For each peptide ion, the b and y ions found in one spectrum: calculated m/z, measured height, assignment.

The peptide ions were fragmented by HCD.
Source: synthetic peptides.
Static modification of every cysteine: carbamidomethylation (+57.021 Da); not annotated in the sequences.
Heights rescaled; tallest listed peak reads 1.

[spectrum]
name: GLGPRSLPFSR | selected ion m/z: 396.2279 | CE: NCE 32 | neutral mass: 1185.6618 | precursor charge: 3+
|MZ|INTENSITY|label|
|---:|---:|---:|
|171.113|0.080|b2|
|175.119|0.110|y1|
|253.640|0.150|y4^2|
|262.151|0.080|y2|
|409.219|0.220|y3|
|480.275|0.080|y8^2|
|481.288|0.030|b5|
|506.272|0.480|y4|
|508.785|1.000|y9^2|
|568.320|0.110|b6|
|619.356|0.020|y5|
|681.404|0.060|b7|
|706.388|0.060|y6|

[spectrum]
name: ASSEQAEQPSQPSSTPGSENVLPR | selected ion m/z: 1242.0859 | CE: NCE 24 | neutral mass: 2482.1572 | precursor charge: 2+
|MZ|INTENSITY|label|
|---:|---:|---:|
|272.172|0.442|y2|
|385.256|0.173|y3|
|484.324|0.019|y4|
|503.210|0.096|b5|
|574.247|0.135|b6|
|598.367|0.077|y5|
|703.289|0.231|b7|
|727.410|0.038|y6|
|814.442|0.019|y7|
|826.916|0.038|y16^2|
|831.348|0.769|b8|
|871.463|0.019|y8|
|890.945|0.077|y17^2|
|928.401|0.038|b9|
|955.466|0.019|y18^2|
|968.516|0.654|y9|
|990.985|0.019|y19^2|
|1015.433|0.077|b10|
|1055.014|0.038|y20^2|
|1069.564|0.096|y10|
|1143.491|0.461|b11|
|1156.596|0.058|y11|
|1243.628|0.038|y12|
|1327.576|0.019|b13|
|1340.680|1.000|y13|
|1414.608|0.019|b14|
|1468.739|0.058|y14|
|1515.656|0.115|b15|
|1555.771|0.038|y15|
|1652.824|0.731|y16|
|1780.882|0.096|y17|
|1909.925|0.038|y18|

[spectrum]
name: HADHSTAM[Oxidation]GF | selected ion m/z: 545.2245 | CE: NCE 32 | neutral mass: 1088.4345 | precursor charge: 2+
|MZ|INTENSITY|label|
|---:|---:|---:|
|166.086|0.440|y1|
|209.103|0.286|b2|
|223.108|0.274|y2|
|325.138|0.274|b6^2|
|360.657|1.000|b7^2|
|370.143|0.381|y3|
|434.174|0.786|b8^2|
|461.189|0.286|b4|
|462.685|0.250|b9^2|
|649.269|0.262|b6|
|720.306|0.464|b7|

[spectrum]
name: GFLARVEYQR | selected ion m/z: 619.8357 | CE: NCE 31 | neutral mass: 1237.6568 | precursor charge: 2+
|MZ|INTENSITY|label|
|---:|---:|---:|
|175.119|1.000|y1|
|205.097|0.410|b2|
|273.163|0.040|b5^2|
|318.181|0.350|b3|
|389.218|0.060|b4|
|461.249|0.080|y7^2|
|466.241|0.730|y3|
|517.791|0.090|y8^2|
|532.780|0.080|b9^2|
|545.319|0.250|b5|
|595.283|0.280|y4|
|644.388|0.070|b6|
|694.352|0.620|y5|
|773.430|0.830|b7|
|936.494|0.430|b8|
|1064.552|0.670|b9|

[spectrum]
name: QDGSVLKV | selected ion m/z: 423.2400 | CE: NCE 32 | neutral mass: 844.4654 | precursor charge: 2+
|MZ|INTENSITY|label|
|---:|---:|---:|
|118.086|0.320|y1|
|229.670|0.030|y4^2|
|244.093|0.070|b2|
|246.181|1.000|y2|
|273.186|0.020|y5^2|
|301.114|0.040|b3|
|359.265|0.420|y3|
|364.701|0.200|b7^2|
|388.146|0.050|b4|
|458.334|0.180|y4|
|487.215|0.030|b5|
|545.366|0.070|y5|
|602.387|0.170|y6|
|717.414|0.100|y7|
|728.394|0.050|b7|

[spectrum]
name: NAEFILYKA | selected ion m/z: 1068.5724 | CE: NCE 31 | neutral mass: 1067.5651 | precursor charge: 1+
|MZ|INTENSITY|label|
|---:|---:|---:|
|186.087|0.460|b2|
|218.150|0.150|y2|
|315.130|0.540|b3|
|381.213|0.130|y3|
|462.198|1.000|b4|
|494.297|0.160|y4|
|575.282|0.470|b5|
|607.381|0.080|y5|
|688.366|0.210|b6|
|754.450|0.040|y6|
|851.430|0.060|b7|

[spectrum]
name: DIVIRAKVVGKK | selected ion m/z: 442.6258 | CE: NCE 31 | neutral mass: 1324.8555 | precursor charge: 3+
|MZ|INTENSITY|label|
|---:|---:|---:|
|147.113|0.080|y1|
|229.118|0.140|b2|
|265.687|0.010|y5^2|
|275.208|0.020|y2|
|328.187|0.020|b3|
|332.229|0.050|y3|
|431.298|0.060|y4|
|443.303|0.050|y8^2|
|448.290|0.020|b8^2|
|499.845|0.250|y9^2|
|530.366|0.040|y5|
|549.380|1.000|y10^2|
|590.382|0.040|b11^2|
|796.504|0.020|b7|

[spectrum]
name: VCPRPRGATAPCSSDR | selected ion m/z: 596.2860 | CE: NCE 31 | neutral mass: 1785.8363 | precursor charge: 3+
|MZ|INTENSITY|label|
|---:|---:|---:|
|175.119|0.500|y1|
|260.106|0.173|b2|
|361.150|0.204|y6^2|
|383.711|0.071|b6^2|
|412.221|0.051|b7^2|
|533.782|0.112|b10^2|
|637.799|0.092|y12^2|
|662.324|0.071|b12^2|
|721.293|0.255|y6|
|749.356|0.061|b14^2|
|764.376|0.112|y14^2|
|792.331|0.102|y7|
|806.870|1.000|b15^2|
|844.391|0.071|y15^2|
|1021.437|0.061|y10|

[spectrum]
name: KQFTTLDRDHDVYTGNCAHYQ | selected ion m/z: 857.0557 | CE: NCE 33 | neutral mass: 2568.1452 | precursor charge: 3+
|MZ|INTENSITY|label|
|---:|---:|---:|
|147.076|0.858|y1|
|257.161|0.357|b2|
|310.140|0.691|y2|
|404.229|0.238|b3|
|447.199|1.000|y3|
|518.236|0.214|y4|
|553.285|0.095|b9^2|
|606.759|0.286|y10^2|
|621.815|0.119|b10^2|
|678.266|0.119|y5|
|679.328|0.786|b11^2|
|728.863|0.333|b12^2|
|810.394|0.262|b13^2|
|849.331|0.310|y7|
|860.918|0.119|b14^2|
|868.366|0.167|y14^2|
|889.429|0.071|b15^2|
|946.450|0.238|b16^2|
|950.378|0.405|y8|
|1026.466|0.095|b17^2|
|1032.945|0.143|y17^2|
|1061.984|0.476|b18^2|
|1083.469|0.286|y18^2|
|1113.442|0.286|y9|
|1130.514|0.119|b19^2|
|1157.003|0.524|y19^2|
|1212.510|0.381|y10|
|1221.032|0.143|y20^2|

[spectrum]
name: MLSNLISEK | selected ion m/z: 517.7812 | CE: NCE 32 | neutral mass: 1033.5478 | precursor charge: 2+
|MZ|INTENSITY|label|
|---:|---:|---:|
|147.113|0.060|y1|
|245.132|0.190|b2|
|276.155|0.040|y2|
|332.164|0.030|b3|
|363.187|0.320|y3|
|476.271|0.160|y4|
|559.291|0.020|b5|
|589.356|0.090|y5|
|703.398|0.120|y6|
|790.430|1.000|y7|
|903.515|0.290|y8|

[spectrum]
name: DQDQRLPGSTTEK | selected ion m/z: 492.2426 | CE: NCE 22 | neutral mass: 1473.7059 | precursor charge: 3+
|MZ|INTENSITY|label|
|---:|---:|---:|
|147.113|0.010|y1|
|244.093|0.200|b2|
|322.143|0.100|b5^2|
|359.120|0.040|b3|
|360.182|0.220|y7^2|
|378.685|0.110|b6^2|
|427.212|0.020|b7^2|
|478.251|0.010|y4|
|494.775|0.080|y9^2|
|558.804|0.240|y10^2|
|565.283|0.020|y5|
|616.318|1.000|y11^2|
|622.304|0.100|y6|
|643.279|0.090|b5|
|719.357|0.370|y7|
|756.363|0.070|b6|